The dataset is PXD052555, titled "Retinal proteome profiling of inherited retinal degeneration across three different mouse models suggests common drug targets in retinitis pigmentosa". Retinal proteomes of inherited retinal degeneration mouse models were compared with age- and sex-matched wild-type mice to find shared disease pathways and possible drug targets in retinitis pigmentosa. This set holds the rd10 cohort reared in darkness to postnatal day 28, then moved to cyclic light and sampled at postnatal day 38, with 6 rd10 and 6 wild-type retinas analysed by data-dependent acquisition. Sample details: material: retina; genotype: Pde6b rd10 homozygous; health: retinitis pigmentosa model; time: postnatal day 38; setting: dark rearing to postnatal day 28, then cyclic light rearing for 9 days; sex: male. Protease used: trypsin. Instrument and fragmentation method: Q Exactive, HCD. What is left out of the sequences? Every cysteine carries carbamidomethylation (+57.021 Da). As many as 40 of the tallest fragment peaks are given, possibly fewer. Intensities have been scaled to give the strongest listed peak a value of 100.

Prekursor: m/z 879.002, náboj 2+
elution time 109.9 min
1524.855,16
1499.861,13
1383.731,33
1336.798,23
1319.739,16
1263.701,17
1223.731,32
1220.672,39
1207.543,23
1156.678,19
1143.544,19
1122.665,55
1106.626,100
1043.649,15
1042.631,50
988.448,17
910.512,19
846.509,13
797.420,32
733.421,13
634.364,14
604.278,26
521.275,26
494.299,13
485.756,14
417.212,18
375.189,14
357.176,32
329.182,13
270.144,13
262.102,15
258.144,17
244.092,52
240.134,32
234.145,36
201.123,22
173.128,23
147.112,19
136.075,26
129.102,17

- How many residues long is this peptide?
  Peptide length = 15 residues.

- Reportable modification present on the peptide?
  No modifications to list.

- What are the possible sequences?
  1. GTVYLTPYRVIFLSK [0.99]

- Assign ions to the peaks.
  y1-H2O (129.10); imm. Y (136.08); y1 (147.11); y2 (234.15); b3-H2O (240.13); b3 (258.14); y4 (494.30); y9 (1122.67); b11 (1263.70); y11 (1336.80); y12 (1499.86)
Likely interfering peptide: SSSIYNPVIYIM(+15.99)LNK, charge 2, m/z 879.46; its peaks: b3 (262.10); b4 (375.19); y4 (521.28); y6 (797.42); y7 (910.51); y9 (1106.63); y10 (1220.67); y11 (1383.73)